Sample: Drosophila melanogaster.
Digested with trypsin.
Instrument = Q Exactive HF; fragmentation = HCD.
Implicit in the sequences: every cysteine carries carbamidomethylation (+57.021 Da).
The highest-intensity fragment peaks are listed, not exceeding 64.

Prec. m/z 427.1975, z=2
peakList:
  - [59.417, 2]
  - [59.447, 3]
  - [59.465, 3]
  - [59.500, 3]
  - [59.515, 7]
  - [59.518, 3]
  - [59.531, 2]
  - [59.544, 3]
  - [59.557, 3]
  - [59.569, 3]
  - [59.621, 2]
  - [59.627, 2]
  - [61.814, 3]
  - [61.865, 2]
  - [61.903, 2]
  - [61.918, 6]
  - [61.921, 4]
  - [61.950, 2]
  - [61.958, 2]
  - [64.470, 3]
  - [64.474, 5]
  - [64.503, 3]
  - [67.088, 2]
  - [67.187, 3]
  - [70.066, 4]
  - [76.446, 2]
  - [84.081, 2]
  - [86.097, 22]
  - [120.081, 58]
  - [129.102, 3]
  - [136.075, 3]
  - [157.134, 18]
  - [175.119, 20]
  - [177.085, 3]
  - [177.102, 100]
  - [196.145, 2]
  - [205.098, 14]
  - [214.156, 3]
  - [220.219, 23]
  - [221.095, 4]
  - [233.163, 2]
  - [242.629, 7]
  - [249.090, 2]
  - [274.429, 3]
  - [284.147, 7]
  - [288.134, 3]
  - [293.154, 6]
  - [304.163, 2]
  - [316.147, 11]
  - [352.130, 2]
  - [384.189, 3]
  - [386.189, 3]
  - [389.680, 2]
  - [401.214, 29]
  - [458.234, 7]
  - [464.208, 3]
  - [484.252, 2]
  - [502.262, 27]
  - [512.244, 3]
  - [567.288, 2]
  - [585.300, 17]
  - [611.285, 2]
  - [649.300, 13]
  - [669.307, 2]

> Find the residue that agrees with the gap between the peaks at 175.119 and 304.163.
Between the peaks lies a gap of 129.044, matching glutamate (E), for which the residue mass is 129.043.

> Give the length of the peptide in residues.
The peptide is 7 residues long.

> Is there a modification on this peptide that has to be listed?
Yes, list oxidation on M3.

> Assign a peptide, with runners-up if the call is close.
GFM[Oxidation]TPER 0.99

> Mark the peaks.
70.066 [P immonium], 120.081 [F immonium], 175.119 [y1], 177.102 [a2], 205.098 [b2], 221.095 [internal M[Oxidation]T-CO], 242.629 [y4-H2O^2+], 249.090 [internal M[Oxidation]T], 288.134 [b3-CH4SO], 304.163 [y2], 316.147 [y5-H2O^2+], 352.130 [b3], 384.189 [y3-NH3], 389.680 [y6-H2O^2+], 401.214 [y3], 484.252 [y4-H2O], 502.262 [y4], 585.300 [y5-CH4SO], 649.300 [y5]

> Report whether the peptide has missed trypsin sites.
No missed cleavages.